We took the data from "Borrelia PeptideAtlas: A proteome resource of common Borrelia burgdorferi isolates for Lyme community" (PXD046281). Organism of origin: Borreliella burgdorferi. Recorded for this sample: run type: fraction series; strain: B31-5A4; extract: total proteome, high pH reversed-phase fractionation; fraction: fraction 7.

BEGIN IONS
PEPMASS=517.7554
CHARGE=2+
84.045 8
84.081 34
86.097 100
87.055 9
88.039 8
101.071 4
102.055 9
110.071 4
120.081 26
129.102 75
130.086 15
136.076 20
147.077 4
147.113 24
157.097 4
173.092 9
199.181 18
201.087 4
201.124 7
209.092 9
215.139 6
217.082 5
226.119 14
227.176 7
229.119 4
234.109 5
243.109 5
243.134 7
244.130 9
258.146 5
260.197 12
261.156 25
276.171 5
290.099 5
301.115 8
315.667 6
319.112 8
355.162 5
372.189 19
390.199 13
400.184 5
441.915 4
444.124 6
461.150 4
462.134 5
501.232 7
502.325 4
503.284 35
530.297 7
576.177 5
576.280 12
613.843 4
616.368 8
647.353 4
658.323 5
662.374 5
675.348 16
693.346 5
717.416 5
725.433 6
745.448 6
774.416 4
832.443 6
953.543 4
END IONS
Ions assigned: 147.113 (y1 +K), 261.156 (y2 +N), 390.199 (y3 +E), 832.443 (y7), 129.102 (y1-H2O), 130.086 (y1-NH3), 244.130 (y2-NH3), 372.189 (y3-H2O), 84.045 (E-H2O immonium), 84.081 (K-NH3 immonium), 86.097 (L/I immonium), 87.055 (N immonium), 102.055 (E immonium)
Peptide: SN[Deamidated]ILTN[Deamidated]ENK
Est. probability: 0.99
Calculated monoisotopic mass: 1033.4928 Da | Precursor error: +3.4 ppm | Explained intensity: 47% | Backbone bonds with an ion: 4 of 8 | Neutral mass: 1033.496 Da